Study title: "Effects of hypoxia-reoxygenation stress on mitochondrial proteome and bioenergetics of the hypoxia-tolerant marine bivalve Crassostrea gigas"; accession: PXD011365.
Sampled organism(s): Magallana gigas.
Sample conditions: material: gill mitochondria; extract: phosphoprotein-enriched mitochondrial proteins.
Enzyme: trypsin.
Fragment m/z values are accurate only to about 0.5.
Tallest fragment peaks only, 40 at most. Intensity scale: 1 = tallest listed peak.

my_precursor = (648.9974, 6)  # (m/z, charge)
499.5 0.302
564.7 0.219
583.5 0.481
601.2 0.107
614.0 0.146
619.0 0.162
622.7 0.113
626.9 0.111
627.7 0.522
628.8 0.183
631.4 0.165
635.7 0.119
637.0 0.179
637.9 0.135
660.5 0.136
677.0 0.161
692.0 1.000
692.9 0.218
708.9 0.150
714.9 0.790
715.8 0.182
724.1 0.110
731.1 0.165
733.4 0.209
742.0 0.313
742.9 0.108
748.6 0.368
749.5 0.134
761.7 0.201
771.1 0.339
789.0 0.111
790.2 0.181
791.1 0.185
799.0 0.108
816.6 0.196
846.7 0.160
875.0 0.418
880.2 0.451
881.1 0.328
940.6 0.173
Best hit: ELPDEDKIELAVINPAYVMGPVIN(deam)GSMSTSSEVVKR 0.40
Observed mass: 3887.941 Da
Matched peaks:
499.5 0.302 = none
564.7 0.219 = none
583.5 0.481 = none
601.2 0.107 = none
614.0 0.146 = none
619.0 0.162 = none
622.7 0.113 = none
626.9 0.111 = none
627.7 0.522 = y18^3 or b11^2
628.8 0.183 = none
631.4 0.165 = none
635.7 0.119 = none
637.0 0.179 = none
637.9 0.135 = none
660.5 0.136 = none
677.0 0.161 = b12^2
692.0 1.000 = y13^2
692.9 0.218 = none
708.9 0.150 = none
714.9 0.790 = y20^3
715.8 0.182 = none
724.1 0.110 = none
731.1 0.165 = none
733.4 0.209 = b13^2
742.0 0.313 = none
742.9 0.108 = none
748.6 0.368 = y14^2
749.5 0.134 = none
761.7 0.201 = none
771.1 0.339 = y22^3
789.0 0.111 = none
790.2 0.181 = none
791.1 0.185 = none
799.0 0.108 = none
816.6 0.196 = none
846.7 0.160 = y24^3 or y16^2
875.0 0.418 = none
880.2 0.451 = none
881.1 0.328 = none
940.6 0.173 = b8 or y18^2